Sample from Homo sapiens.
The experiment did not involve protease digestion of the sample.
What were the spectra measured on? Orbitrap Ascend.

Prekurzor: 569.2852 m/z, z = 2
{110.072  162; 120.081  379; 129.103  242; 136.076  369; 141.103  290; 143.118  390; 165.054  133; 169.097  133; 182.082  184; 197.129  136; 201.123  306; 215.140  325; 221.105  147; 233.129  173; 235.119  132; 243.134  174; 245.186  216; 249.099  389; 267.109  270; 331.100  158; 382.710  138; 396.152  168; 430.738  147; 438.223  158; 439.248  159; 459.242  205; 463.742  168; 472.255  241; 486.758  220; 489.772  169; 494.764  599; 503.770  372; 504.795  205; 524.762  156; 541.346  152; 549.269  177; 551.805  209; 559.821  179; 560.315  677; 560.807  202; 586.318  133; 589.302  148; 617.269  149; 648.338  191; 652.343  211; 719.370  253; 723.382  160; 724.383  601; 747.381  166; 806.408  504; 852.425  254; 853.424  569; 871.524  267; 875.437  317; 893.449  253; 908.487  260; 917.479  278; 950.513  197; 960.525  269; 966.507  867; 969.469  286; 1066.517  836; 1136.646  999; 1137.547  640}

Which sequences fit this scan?
APYSAVEKAMA
Confidence: secure

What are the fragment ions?
1066.52 = y10 | 806.41 = y8 | 136.08 = Imm-Y | 141.10 = a2 | 969.47 = y9 | 917.48 = b9 | 719.37 = y7 | 459.24 = b9^2 | 648.34 = y6 | 549.27 = y5 | 524.76 = b10^2 | 589.30 = b6 | 169.10 = b2

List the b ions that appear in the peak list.
b2, b6, b9 and b10.

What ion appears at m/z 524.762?
The peak at m/z 524.762 belongs to b10^2, i.e. the first 10 residues (APYSAVEKAM), charge 2+.

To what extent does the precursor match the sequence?
Theory gives m/z 569.2841; the error is then +2.0 ppm.

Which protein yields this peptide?
Lysine-specific demethylase 5B (KDM5B, Q9UGL1), residues 949 to 959.